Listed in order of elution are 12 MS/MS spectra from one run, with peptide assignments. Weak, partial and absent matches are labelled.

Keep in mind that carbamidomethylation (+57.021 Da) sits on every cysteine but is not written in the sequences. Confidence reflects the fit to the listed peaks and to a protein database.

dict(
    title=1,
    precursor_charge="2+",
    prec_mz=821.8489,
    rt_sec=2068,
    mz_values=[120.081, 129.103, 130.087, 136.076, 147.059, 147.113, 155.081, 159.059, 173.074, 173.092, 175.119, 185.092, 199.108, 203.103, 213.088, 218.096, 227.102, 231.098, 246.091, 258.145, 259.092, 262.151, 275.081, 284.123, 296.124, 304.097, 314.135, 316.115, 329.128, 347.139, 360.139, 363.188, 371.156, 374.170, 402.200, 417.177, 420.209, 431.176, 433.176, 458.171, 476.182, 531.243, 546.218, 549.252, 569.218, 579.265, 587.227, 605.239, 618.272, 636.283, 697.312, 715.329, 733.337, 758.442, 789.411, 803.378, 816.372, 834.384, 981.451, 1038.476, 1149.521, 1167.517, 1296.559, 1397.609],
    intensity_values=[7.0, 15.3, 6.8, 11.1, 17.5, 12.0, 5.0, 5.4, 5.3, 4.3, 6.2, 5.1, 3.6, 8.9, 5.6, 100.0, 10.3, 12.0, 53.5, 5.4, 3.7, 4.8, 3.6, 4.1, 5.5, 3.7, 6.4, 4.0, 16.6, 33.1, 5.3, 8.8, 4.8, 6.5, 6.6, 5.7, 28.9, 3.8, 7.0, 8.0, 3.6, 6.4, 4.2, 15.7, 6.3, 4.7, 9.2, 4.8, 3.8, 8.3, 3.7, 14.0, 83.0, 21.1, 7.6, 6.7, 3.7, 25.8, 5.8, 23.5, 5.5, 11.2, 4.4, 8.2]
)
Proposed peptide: [Carbamyl]-MATEEGFTPSEGSEK - probable, 85% or something else - unlikely, 15%
Interpreted peaks: 120.08 immonium F | 129.10 y1-H2O | 130.09 y1-NH3 | 147.06 a1 | 147.11 y1 | 155.08 int(AT-H2O) | 173.09 int(AT) | 185.09 int(PS) | 199.11 int(TP) | 203.10 int(TE-CO) | 213.09 int(TE-H2O) | 218.10 a2 | 231.10 int(TE) | 246.09 b2 | 258.15 y2-H2O | 259.09 int(EE) | 296.12 int(PSE-H2O) | 314.14 int(PSE) | 316.12 int(EEG) | 329.13 b3-H2O | 347.14 b3 | 360.14 int(TEE) | 363.19 y3 | 371.16 int(PSEG) | 402.20 y4-H2O | 420.21 y4 | 431.18 int(ATEE) | 458.17 b4-H2O | 476.18 b4 | 531.24 y5-H2O | 549.25 y5 | 618.27 y6-H2O | 636.28 y6 | 715.33 y7-H2O | 733.34 y7 | 816.37 y8-H2O | 834.38 y8 | 981.45 y9 | 1038.48 y10 | 1167.52 y11 | 1296.56 y12 | 1397.61 y13

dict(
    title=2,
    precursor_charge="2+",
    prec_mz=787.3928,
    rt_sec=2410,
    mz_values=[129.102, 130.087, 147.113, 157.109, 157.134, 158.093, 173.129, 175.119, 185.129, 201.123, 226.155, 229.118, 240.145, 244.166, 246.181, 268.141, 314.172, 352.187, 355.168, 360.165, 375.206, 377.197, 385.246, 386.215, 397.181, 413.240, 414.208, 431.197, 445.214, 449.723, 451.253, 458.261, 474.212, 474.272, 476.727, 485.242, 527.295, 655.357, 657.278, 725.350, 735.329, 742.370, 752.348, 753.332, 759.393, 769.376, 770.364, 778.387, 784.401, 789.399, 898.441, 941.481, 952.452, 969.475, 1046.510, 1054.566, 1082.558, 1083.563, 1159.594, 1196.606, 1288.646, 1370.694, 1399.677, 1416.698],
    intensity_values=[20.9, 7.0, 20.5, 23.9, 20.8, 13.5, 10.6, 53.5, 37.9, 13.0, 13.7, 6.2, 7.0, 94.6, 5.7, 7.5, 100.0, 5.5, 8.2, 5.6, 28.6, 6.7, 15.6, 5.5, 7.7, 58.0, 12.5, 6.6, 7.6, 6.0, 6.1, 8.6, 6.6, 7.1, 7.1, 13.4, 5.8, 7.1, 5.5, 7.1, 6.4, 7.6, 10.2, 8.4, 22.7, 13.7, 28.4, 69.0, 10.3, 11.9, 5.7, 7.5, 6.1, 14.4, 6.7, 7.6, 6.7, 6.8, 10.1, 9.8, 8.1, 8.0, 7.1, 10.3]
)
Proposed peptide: RQELQENAINMAR at M+1 - probable, 90%
Interpreted peaks: 157.11 y1-H2O | 158.09 y1-NH3 | 175.12 y1 | 268.14 b2-NH3 | 360.17 y3-NH3 | 377.20 y3 | 386.22 a3 | 397.18 b3-NH3 | 414.21 b3 | 449.72 b7 2+ | 474.21 y4-NH3 | 476.73 b8-NH3 2+ | 485.24 b8 2+ | 527.30 b4 | 655.36 b5 | 778.39 p-NH3 2+ | 784.40 b6 | 789.40 y7 | 898.44 b7 | 941.48 a8 | 952.45 b8-NH3 | 969.48 b8 | 1046.51 y9 | 1054.57 a9 | 1082.56 b9 | 1083.56 b9 M+1 | 1159.59 y10 | 1196.61 b10 | 1288.65 y11 | 1399.68 y12-NH3 | 1416.70 y12

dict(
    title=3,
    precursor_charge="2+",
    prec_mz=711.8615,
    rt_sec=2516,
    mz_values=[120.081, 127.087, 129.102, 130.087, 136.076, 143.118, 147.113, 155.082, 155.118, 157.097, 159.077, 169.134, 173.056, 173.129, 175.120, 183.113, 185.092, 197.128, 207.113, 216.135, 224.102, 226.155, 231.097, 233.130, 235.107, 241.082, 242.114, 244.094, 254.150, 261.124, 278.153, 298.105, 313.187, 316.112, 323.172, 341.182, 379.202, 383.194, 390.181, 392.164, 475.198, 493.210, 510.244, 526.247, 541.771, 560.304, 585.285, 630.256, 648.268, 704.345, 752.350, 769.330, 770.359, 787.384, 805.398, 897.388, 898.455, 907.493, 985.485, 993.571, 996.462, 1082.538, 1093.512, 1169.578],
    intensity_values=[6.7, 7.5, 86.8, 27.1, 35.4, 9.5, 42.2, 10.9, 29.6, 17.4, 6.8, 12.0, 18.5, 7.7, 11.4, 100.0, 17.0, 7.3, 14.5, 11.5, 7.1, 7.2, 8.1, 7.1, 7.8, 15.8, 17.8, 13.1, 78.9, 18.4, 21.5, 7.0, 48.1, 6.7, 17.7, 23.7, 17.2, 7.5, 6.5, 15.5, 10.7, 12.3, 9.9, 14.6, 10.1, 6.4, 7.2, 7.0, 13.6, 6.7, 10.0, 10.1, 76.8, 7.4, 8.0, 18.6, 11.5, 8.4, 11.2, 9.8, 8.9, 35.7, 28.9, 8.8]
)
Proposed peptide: [Delta:H(2)C(2)]-VGASPSKPYMTMK - probable, 90%
Interpreted peaks: 129.10 y1-H2O | 130.09 y1-NH3 | 136.08 immonium Y | 147.11 y1 | 155.12 a2 | 157.10 int(SP-CO) | 159.08 int(AS) | 183.11 b2 | 185.09 int(SP) | 216.14 int(SK) | 226.16 a3 | 254.15 b3 | 261.12 y2-NH3 | 278.15 y2 | 313.19 a4 | 323.17 b4-H2O | 341.18 b4 | 379.20 y3 | 392.16 int(PYM) | 493.21 y4-NH3 | 510.24 y4 | 541.77 y9 2+ | 585.29 y10 2+ | 704.35 int(PSKPYM) | 752.35 y6-H2O | 770.36 y6 | 898.46 y7 | 985.49 y8 | 1082.54 y9 | 1169.58 y10

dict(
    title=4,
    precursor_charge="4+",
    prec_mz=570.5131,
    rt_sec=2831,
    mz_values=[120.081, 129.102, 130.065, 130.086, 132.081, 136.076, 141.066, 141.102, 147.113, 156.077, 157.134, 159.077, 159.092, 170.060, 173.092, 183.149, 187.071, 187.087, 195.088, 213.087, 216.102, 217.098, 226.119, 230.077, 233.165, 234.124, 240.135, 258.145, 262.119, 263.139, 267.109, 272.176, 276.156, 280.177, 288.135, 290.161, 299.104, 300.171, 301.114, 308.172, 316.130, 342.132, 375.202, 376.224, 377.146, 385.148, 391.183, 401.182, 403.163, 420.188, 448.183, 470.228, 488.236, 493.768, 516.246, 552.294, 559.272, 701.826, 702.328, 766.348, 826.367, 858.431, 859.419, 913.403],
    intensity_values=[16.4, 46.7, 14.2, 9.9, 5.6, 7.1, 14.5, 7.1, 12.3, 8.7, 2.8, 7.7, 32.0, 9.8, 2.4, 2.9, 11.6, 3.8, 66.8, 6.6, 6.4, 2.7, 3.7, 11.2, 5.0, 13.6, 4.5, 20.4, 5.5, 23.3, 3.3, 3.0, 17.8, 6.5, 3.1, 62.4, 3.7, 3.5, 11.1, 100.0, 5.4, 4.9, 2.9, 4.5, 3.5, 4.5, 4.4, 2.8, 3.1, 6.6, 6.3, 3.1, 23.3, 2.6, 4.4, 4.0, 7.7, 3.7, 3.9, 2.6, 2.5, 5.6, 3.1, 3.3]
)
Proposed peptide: ADNFIWEADDDKGNKAPDEK at M+1 - confident, 99%
Interpreted peaks: 120.08 immonium F | 129.10 y1-H2O | 130.09 y1-NH3 | 147.11 y1 | 159.08 a2 | 159.09 immonium W | 187.07 b2 | 187.09 y3-H2O 2+ | 258.15 y2-H2O | 276.16 y2 | 301.11 b3 | 342.13 int(PDE) | 375.20 int(NFI) | 377.15 int(DNF) | 391.18 y3 | 420.19 a4 | 448.18 b4 | 470.23 y4-H2O | 488.24 y4 | 493.77 y9 2+ | 559.27 y5 | 701.83 y13 2+ | 702.33 y13 2+ M+1 | 766.35 y14 2+ | 858.43 y8

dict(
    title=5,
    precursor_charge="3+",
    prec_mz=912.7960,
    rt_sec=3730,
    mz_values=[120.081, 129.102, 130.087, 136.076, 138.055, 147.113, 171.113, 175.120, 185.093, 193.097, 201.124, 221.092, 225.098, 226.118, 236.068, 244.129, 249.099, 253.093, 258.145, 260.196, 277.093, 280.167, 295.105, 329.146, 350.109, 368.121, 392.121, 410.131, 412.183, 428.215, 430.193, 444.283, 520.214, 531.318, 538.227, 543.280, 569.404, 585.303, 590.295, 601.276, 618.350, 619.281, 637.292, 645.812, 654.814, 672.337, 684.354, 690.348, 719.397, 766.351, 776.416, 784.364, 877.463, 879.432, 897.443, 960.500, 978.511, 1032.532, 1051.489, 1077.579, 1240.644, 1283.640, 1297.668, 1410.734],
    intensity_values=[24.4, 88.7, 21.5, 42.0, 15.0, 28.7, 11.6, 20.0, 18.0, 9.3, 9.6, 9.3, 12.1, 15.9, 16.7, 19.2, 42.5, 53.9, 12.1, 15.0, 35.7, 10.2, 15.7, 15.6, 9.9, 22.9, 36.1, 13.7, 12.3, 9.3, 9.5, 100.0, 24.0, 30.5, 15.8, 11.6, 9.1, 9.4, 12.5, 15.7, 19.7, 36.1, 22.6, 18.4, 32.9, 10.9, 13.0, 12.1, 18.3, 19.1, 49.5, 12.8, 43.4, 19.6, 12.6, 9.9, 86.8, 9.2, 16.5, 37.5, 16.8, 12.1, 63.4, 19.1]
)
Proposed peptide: [Acetyl]-DHDKVFLGDKEIGYVTTGTSSPSLK - probable, 85% or DHDK[Acetyl]VFLGDKEIGYVTTGTSSPSLK - unlikely, 5%
The peaks do not settle the modification site.
Interpreted peaks for the first candidate: 120.08 immonium F | 129.10 y1-H2O | 130.09 y1-NH3 | 136.08 immonium Y | 147.11 y1 | 171.11 int(LG) | 185.09 int(SP) | 193.10 int(GY-CO) | 201.12 int(VT) | 221.09 int(GY) | 225.10 int(HD-CO) | 244.13 int(DK) | 253.09 int(HD) | 258.15 int(KE) | 260.20 y2 | 277.09 b2-H2O | 295.11 b2 | 392.12 b3-H2O | 410.13 b3 | 430.19 int(GDKE) | 444.28 y4 | 520.21 b4-H2O | 531.32 y5 | 538.23 b4 | 590.30 b10-H2O 2+ | 618.35 y6 | 619.28 b5-H2O | 637.29 b5 | 654.81 b11-H2O 2+ | 719.40 y7 | 766.35 b6-H2O | 776.42 y8 | 784.36 b6 | 877.46 y9 | 879.43 b7-H2O | 897.44 b7 | 960.50 y10-H2O | 978.51 y10 | 1051.49 b9-H2O | 1077.58 y11 | 1240.64 y12 | 1297.67 y13

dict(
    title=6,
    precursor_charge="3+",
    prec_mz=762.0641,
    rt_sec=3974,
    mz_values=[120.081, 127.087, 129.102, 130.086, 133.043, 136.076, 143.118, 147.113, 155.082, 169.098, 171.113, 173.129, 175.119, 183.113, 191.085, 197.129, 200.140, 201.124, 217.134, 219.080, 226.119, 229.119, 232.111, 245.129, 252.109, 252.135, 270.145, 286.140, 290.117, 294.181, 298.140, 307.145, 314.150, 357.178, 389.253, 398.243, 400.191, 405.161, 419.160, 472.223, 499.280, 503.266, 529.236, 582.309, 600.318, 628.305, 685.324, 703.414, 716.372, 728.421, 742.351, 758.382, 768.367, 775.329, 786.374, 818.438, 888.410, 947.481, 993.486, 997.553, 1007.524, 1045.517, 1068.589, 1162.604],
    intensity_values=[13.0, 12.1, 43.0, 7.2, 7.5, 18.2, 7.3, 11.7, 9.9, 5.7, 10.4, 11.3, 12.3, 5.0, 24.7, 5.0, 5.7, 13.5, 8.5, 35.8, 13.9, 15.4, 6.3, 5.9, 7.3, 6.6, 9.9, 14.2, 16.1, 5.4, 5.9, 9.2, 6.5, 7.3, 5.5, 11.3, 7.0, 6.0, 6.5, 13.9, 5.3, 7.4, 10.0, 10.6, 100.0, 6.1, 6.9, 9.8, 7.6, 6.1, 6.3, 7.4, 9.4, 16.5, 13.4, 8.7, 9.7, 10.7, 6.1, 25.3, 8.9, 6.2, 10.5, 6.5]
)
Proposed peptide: M[Oxidation]AAEAGLDLVEVAPTAKPPVCK at M+1 - confident, 99%
Interpreted peaks: 129.10 y1-H2O | 130.09 y1-NH3 | 133.04 immonium C(cam) | 147.11 y1 | 155.08 b2-CH4SO | 191.09 a2 | 219.08 b2 | 226.12 b3-CH4SO | 252.14 y4 2+ | 270.15 int(APT) | 286.14 int(GLD) | 290.12 b3 | 294.18 int(PPV) | 307.15 y2 | 357.18 int(AGLD) | 398.24 int(PTAK) | 419.16 b4 | 499.28 y9 2+ | 503.27 y4 | 600.32 y5 | 775.33 b8 | 888.41 b9 | 997.55 y9 | 1068.59 y10

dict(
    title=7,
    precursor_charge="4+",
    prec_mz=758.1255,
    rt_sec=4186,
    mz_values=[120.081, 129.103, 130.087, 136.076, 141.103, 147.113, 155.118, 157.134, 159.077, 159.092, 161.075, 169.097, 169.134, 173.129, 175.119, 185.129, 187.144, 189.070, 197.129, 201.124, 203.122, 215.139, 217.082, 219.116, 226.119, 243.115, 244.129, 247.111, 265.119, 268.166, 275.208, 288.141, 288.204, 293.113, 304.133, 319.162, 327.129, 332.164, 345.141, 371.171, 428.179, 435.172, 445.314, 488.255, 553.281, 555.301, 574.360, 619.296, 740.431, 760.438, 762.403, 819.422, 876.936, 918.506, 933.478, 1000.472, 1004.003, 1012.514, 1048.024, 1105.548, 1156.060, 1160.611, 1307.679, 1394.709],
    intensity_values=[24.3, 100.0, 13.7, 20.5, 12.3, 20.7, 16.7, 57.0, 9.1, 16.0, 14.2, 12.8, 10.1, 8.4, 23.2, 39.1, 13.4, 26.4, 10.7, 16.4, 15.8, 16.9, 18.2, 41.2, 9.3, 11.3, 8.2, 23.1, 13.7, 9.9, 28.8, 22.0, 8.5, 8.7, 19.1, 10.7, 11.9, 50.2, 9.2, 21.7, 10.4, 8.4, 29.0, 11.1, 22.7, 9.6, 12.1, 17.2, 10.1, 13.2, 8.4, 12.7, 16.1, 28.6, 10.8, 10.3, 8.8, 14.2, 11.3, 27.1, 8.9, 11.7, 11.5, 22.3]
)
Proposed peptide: ALM[Oxidation]VGMVTDAGTIDDKSFNQGTWEGIKK at M+1 - confident, 99%
Interpreted peaks: 120.08 immonium F | 129.10 y1-H2O | 130.09 y1-NH3 | 147.11 y1 | 157.13 a2 | 159.08 int(GT) | 159.09 immonium W | 161.08 int(GM-CO) | 173.13 int(VT-CO) | 185.13 b2 | 187.14 int(TI-CO) | 189.07 int(GM) | 197.13 int(TI-H2O) | 201.12 int(VT) | 215.14 int(TI) | 217.08 int(TD) | 219.12 int(M[Oxidation]V-CO) | 244.13 int(DK) | 247.11 int(M[Oxidation]V) | 268.17 b3-CH4SO | 275.21 y2 | 288.14 int(VGM) | 304.13 int(M[Oxidation]VG) | 332.16 b3 | 345.14 int(TDAG) | 435.17 int(M[Oxidation]VGM) | 445.31 y4 | 488.26 b5 | 555.30 b6-CH4SO | 574.36 y5 | 619.30 b6 | 760.44 y6 | 876.94 y15 2+ | 918.51 y8 | 933.48 y16 2+ | 1004.00 y18-NH3 2+ | 1012.51 y18 2+ | 1048.02 y19 2+ | 1105.55 y20 2+ | 1156.06 y21 2+ | 1160.61 y10 | 1307.68 y11 | 1394.71 y12

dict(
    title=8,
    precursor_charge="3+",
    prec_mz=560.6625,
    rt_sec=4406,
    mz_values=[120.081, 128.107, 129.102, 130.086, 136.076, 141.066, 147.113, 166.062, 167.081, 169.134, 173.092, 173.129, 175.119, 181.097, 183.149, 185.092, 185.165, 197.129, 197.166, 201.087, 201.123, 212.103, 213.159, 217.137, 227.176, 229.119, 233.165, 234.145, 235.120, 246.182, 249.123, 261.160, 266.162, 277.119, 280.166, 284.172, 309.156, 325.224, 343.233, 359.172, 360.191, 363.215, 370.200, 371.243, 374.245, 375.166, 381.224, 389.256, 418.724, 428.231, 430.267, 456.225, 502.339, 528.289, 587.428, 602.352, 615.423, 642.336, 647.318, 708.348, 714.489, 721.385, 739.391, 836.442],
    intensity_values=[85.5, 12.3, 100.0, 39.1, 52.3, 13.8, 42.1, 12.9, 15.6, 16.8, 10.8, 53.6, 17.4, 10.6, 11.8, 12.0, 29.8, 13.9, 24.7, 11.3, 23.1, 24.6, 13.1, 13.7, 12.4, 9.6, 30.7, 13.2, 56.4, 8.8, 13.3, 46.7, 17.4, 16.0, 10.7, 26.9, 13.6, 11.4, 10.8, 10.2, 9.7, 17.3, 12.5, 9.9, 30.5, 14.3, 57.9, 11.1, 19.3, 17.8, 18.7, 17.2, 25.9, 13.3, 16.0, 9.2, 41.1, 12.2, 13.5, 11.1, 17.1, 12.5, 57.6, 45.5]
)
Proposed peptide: KLFLLVEPPNFPHK at M+1 - confident, 99%
Interpreted peaks: 120.08 immonium F | 129.10 y1-H2O | 130.09 y1-NH3 | 147.11 y1 | 266.16 y2-H2O | 284.17 y2 | 309.16 int(PPN) | 359.17 int(PNF) | 363.22 y3-H2O | 370.20 y6 2+ | 371.24 b3-H2O | 374.25 int(LFL) | 381.22 y3 | 389.26 b3 | 418.72 y7 2+ | 456.23 int(PPNF) | 502.34 b4 | 528.29 y4 | 587.43 a5 | 615.42 b5 | 642.34 y5 | 714.49 b6 | 739.39 y6 | 836.44 y7

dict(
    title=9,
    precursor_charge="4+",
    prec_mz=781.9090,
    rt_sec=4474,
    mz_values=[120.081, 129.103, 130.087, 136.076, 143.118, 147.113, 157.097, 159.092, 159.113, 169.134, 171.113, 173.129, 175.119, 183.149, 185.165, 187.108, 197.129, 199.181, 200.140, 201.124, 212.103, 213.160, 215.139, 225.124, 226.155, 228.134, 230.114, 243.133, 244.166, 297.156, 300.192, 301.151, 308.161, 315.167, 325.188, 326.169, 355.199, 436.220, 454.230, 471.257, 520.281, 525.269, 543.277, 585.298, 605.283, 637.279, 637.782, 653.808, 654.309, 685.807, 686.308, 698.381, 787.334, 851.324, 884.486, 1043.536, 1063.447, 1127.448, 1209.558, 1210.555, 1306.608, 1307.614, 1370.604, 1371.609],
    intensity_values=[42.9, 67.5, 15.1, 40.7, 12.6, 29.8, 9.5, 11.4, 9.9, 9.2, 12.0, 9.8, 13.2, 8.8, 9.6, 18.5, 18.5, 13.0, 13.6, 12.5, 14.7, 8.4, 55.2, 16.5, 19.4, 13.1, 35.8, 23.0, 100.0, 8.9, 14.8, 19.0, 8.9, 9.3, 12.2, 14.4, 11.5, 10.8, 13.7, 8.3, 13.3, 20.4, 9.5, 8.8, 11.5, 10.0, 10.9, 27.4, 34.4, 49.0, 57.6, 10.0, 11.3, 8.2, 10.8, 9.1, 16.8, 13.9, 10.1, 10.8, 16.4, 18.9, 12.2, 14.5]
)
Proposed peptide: ELTQAVAGDKVNISVIIPPGM[Oxidation]EAHDFEPK at M+3 - likely, 80% or ELTQAVAGDKVNISVIIPP[Oxidation]GMEAHDFEPK at M+3 - unlikely, 5% or something else - unlikely, 15%
The peaks do not settle the modification site.
Interpreted peaks for the first candidate: 120.08 immonium F | 129.10 y1-H2O | 130.09 y1-NH3 | 147.11 y1 | 187.11 y3 2+ | 215.14 a2 | 225.12 b2-H2O | 226.16 y2-H2O | 228.13 int(VAG) | 243.13 b2 | 244.17 y2 | 297.16 int(NIS-H2O) | 300.19 int(ISV) | 301.15 int(TQA) | 315.17 int(NIS) | 326.17 b3-H2O | 355.20 y3-H2O | 454.23 b4-H2O | 520.28 y4 | 525.27 b5-H2O | 543.28 b5 | 605.28 y11-CH4SO 2+ | 637.28 y11 2+ | 637.78 y11 2+ M+1 | 653.81 y12-CH4SO 2+ | 654.31 y12-CH4SO 2+ M+1 | 685.81 y12 2+ | 686.31 y12 2+ M+1 | 1209.56 y11-CH4SO | 1210.56 y11-CH4SO M+1 | 1306.61 y12-CH4SO | 1307.61 y12-CH4SO M+1 | 1370.60 y12 | 1371.61 y12 M+1

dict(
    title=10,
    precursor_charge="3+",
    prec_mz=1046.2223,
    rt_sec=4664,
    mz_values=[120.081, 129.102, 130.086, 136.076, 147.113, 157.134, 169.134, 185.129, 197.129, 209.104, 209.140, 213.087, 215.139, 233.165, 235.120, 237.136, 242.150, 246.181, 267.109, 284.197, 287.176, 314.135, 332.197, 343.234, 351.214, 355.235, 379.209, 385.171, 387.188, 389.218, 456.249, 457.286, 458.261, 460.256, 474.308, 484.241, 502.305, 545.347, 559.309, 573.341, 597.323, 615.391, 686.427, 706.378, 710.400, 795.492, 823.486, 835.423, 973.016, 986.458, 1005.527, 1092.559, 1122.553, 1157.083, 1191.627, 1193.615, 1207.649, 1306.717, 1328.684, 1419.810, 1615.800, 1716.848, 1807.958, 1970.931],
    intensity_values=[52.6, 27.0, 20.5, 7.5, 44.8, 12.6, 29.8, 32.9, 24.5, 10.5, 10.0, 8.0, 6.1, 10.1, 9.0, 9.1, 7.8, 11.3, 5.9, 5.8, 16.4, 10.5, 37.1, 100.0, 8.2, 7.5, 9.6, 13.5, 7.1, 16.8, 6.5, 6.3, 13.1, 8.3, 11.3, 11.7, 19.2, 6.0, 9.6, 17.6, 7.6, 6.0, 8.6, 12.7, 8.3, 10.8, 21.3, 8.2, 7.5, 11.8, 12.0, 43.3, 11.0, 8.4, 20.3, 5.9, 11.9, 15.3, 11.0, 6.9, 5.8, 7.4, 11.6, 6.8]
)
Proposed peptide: IAFIGLAHPDTAVLTSAEHVSGLEFTDPVK at M+1 - confident, 99%
Interpreted peaks: 120.08 immonium F | 129.10 y1-H2O | 130.09 y1-NH3 | 147.11 y1 | 157.13 a2 | 169.13 int(PV-CO) | 185.13 b2 | 197.13 int(PV) | 209.10 int(AH) | 209.14 int(HV-CO) | 213.09 int(PD) | 215.14 int(LT) | 235.12 int(HP) | 237.14 int(HV) | 242.15 int(GLA) | 246.18 y2 | 267.11 int(EH) | 284.20 int(IGL) | 314.14 int(PDT) | 332.20 b3 | 343.23 y3 | 355.24 int(IGLA) | 379.21 int(GLAH) | 385.17 int(PDTA) | 387.19 int(DTAV) | 389.22 int(AFIG) | 458.26 y4 | 474.31 a5 | 484.24 int(PDTAV) | 502.31 b5 | 559.31 y5 | 597.32 int(PDTAVL) | 615.39 b6 | 686.43 b7 | 706.38 y6 | 710.40 b14 2+ | 795.49 a8 | 823.49 b8 | 835.42 y7 | 973.02 b19 2+ | 1005.53 y9 | 1092.56 y10 | 1157.08 y22 2+ | 1191.63 y11 | 1207.65 b12 | 1306.72 b13 | 1328.68 y12 | 1419.81 b14 | 1615.80 y15 | 1716.85 y16 | 1807.96 b18

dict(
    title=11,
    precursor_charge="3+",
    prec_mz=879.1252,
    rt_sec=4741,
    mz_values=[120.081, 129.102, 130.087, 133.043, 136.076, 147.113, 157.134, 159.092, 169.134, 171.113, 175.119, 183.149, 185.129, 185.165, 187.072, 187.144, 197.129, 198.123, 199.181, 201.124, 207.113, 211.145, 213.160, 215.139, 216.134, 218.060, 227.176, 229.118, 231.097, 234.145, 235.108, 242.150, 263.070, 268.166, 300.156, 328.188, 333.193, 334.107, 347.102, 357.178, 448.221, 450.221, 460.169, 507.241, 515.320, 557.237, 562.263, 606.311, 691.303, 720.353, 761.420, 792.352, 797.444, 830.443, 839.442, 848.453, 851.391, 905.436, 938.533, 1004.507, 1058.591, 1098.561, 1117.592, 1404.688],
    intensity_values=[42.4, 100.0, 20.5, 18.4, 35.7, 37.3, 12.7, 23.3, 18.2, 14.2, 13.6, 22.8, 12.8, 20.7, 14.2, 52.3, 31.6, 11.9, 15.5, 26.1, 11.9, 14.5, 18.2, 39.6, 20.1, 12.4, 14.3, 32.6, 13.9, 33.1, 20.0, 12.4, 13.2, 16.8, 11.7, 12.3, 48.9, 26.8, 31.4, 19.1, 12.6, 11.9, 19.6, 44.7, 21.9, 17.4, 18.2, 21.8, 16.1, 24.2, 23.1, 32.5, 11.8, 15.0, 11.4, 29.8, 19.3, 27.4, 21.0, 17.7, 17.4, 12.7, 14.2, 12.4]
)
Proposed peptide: LGSKPVDGLALTLAM[Oxidation]DALMNVGTDSK at M+2 - probable, 90%
Interpreted peaks: 129.10 y1-H2O | 130.09 y1-NH3 | 147.11 y1 | 171.11 b2 | 216.13 y2-H2O | 234.15 y2 | 242.15 b5 2+ | 450.22 y4 | 507.24 y5 | 606.31 y6 | 720.35 y7 | 851.39 y8 | 938.53 b10
Likely interfering peptide: KLYADAVSPLCGEILVLTENDWK, 3+, precursor 878.79. Ions: 333.19 y2 | 448.22 y3 | 562.26 y4 | 691.30 y5 | 761.42 b7 | 792.35 y6 | 848.45 b8 | 905.44 y7 | 1004.51 y8 | 1058.59 b10 | 1117.59 y9 | 1404.69 b13

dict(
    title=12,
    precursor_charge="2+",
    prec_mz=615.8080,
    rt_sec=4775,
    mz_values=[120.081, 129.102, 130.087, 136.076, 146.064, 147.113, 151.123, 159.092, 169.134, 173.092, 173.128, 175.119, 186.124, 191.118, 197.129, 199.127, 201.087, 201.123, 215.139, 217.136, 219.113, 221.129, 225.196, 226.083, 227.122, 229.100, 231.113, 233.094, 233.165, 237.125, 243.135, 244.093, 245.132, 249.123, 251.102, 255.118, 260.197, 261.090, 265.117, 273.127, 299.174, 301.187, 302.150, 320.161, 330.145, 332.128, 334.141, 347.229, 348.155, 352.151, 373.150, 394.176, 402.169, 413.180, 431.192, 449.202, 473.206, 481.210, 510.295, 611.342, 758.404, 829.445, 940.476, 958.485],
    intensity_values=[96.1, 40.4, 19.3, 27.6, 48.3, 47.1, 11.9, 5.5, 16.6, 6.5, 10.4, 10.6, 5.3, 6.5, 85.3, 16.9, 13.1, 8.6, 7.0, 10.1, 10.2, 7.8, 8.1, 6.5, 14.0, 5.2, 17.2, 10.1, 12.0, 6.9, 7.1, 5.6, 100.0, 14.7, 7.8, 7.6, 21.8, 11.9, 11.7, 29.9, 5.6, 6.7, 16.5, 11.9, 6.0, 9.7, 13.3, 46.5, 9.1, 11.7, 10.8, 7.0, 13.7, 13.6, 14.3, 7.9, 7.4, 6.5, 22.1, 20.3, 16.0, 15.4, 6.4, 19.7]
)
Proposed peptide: [Acetyl]-VMEAFTYSLK - probable, 85% or something else - unlikely, 15%
Interpreted peaks: 120.08 immonium F | 129.10 y1-H2O | 130.09 y1-NH3 | 136.08 immonium Y | 147.11 y1 | 173.09 int(EA-CO) | 173.13 int(SL-CO) | 191.12 int(AF-CO) | 201.09 int(EA) | 201.12 int(SL) | 219.11 int(AF) | 221.13 int(FT-CO) | 231.11 int(FT-H2O) | 233.09 int(ME-CO) | 237.13 int(TY-CO) | 245.13 a2 | 249.12 int(FT) | 251.10 int(YS) | 255.12 b2-H2O | 260.20 y2 | 261.09 int(ME) | 265.12 int(TY) | 273.13 b2 | 302.15 int(AFT-H2O) | 320.16 int(AFT) | 330.15 int(EAF-H2O) | 332.13 int(MEA) | 334.14 int(TYS-H2O) | 347.23 y3 | 348.16 int(EAF) | 352.15 int(TYS) | 402.17 b3 | 449.20 int(EAFT) | 473.21 b4 | 510.30 y4 | 611.34 y5 | 758.40 y6 | 829.45 y7 | 940.48 y8-H2O | 958.49 y8

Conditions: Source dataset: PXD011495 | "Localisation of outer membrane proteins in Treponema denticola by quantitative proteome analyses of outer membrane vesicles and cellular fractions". Taxon: Treponema denticola ATCC 35405. Conditions of this sample: strain: ATCC 35405. The protein sample was treated with trypsin for digestion. Recorded with HCD fragmentation (instrument: Q Exactive).